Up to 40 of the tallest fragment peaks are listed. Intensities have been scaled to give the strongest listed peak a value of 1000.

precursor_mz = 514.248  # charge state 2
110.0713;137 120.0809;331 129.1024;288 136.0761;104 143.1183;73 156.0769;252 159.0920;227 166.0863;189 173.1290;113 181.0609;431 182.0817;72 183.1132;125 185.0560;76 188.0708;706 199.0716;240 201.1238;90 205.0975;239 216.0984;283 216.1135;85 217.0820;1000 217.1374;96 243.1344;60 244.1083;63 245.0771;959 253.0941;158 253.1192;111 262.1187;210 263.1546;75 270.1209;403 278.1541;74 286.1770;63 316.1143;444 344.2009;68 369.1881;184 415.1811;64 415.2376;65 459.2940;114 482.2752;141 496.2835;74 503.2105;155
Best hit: DEAVMLVNH (very strong)
PTMs: none
Chemical formula: C43H70N12O15S
Monoisotopic mass: 1026.4804 Da
Intensity explained: 45%
Backbone bonds with an ion: 7 of 8
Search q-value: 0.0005
Protein: Acyl-CoA:lysophosphatidylglycerol acyltransferase 1 (LPGAT1, Q92604)
Location: 93-101
Residues whose order the peaks leave open: D1-E2
Interpreted peaks: imm. H (110.07) | y1 (156.08) | a2 (217.08) | b2 (245.08) | y2-NH3 (253.09) | y2 (270.12) | b3 (316.11) | internal-VML (344.20) | y3 (369.19) | b4 (415.18) | internal-AVML (415.24) | y4 (482.28)

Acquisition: The sample was obtained from Homo sapiens. Note that the peptides were measured with no protease digestion. Acquisition was done on Orbitrap Ascend.